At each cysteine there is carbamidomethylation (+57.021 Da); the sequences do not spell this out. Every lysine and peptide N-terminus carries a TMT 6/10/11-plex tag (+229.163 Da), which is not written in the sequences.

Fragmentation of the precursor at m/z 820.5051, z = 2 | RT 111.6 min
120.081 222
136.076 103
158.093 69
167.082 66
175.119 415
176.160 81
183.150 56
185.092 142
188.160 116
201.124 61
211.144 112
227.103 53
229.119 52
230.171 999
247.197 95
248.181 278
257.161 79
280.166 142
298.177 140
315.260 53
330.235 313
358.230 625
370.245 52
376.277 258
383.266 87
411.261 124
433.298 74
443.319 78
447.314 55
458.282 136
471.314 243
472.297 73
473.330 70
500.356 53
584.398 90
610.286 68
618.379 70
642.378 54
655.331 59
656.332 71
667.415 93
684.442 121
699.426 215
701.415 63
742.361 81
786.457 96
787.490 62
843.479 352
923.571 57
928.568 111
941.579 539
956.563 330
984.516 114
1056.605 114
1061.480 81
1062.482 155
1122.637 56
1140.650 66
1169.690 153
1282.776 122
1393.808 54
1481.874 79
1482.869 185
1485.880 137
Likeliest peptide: QLLDSGLPSLLVR
Confidence: 99%
Formula: C71[13C]4H131N18[15N]O21 | Precursor error: +5.2 ppm | Explained intensity: 67% | Backbone bonds with an ion: 9 of 12 | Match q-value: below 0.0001 | Source protein: Dual E2 ubiquitin-conjugating enzyme/E3 ubiquitin-protein ligase BIRC6 (Birc6, O88738) | Position in protein: 3648-3660 | Stretches of unproven order: P8-S9, L10-V12
Peak annotations: y1-NH3 at 158.093, int. PS-H2O at 167.082, y1 at 175.119, int. LP-CO at 183.150, int. PS at 185.092, int. SL at 201.124, int. LP at 211.144, int. LD at 229.119, cleaved tag at 230.171, y2-NH3 at 257.161, int. LPS-H2O at 280.166, int. LPS at 298.177, a1 at 330.235, b1 at 358.230, y3-NH3 at 370.245, int. LPSL at 411.261, a2 at 443.319, b2 at 471.314, y4 at 500.356, b3 at 584.398, y6-NH3 at 667.415, y6 at 684.442, b4 at 699.426, b5 at 786.457, b6 at 843.479, y9-H2O at 923.571, a7 at 928.568, y9 at 941.579, b7 at 956.563, y10 at 1056.605, b9-H2O at 1122.637, b9 at 1140.650, y11 at 1169.690, y12 at 1282.776
Probable co-eluting peptide: YFDSFGDLSSASAIM[Oxidation]GNAK (3+, m/z 819.08): y1 at 376.277, y2 at 447.314, y4 at 618.379, b3 at 655.331, b4 at 742.361, b7 at 1061.480

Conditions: Taxon: Mus musculus. The protein sample was treated with trypsin for digestion. The instrument in this experiment was Orbitrap Fusion Lumos.